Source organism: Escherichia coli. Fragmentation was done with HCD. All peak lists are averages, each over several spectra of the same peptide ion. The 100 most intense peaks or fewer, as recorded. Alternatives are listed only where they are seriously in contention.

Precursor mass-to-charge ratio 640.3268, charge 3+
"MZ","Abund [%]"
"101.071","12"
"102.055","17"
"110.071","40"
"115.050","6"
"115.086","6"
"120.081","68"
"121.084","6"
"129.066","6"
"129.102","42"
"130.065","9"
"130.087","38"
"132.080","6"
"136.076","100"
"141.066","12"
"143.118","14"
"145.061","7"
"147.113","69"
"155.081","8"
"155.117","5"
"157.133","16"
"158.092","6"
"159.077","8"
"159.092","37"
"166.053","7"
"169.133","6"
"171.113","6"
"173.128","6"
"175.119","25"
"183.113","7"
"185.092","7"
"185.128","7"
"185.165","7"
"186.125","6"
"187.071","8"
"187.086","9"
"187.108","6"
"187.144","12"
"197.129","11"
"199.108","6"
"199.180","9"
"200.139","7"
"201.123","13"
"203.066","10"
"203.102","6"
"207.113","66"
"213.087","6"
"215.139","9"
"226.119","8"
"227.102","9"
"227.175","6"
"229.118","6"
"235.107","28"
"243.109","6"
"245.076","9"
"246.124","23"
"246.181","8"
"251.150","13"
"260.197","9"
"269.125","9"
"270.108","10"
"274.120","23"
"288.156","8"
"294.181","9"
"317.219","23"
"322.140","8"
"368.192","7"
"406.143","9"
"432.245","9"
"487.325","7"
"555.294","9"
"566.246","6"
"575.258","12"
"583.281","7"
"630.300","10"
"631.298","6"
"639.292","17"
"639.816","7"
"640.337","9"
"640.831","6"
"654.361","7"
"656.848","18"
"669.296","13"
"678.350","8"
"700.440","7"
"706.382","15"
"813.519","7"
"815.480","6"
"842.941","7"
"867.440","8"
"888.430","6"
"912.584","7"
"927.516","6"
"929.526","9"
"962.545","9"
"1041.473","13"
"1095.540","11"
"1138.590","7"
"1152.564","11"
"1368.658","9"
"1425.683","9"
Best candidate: AYSWVGGDRPADVIDGIK, 0.99
Modified residues: none; Calculated monoisotopic mass: 1917.9585 Da; Share of listed intensity explained: 36%; Protein's organism: Escherichia coli
Fragment ions: [(147.113, "y1"), (260.197, "y2"), (317.219, "y3"), (432.245, "y4"), (927.516, "y9"), (656.848, "y13^2+"), (706.382, "y14^2+"), (842.941, "y16^2+"), (235.107, "b2"), (322.140, "b3"), (129.102, "y1-H2O"), (130.087, "y1-NH3"), (207.113, "a2"), (640.337, "prec^3+"), (136.076, "Imm-Y"), (159.092, "Imm-W")]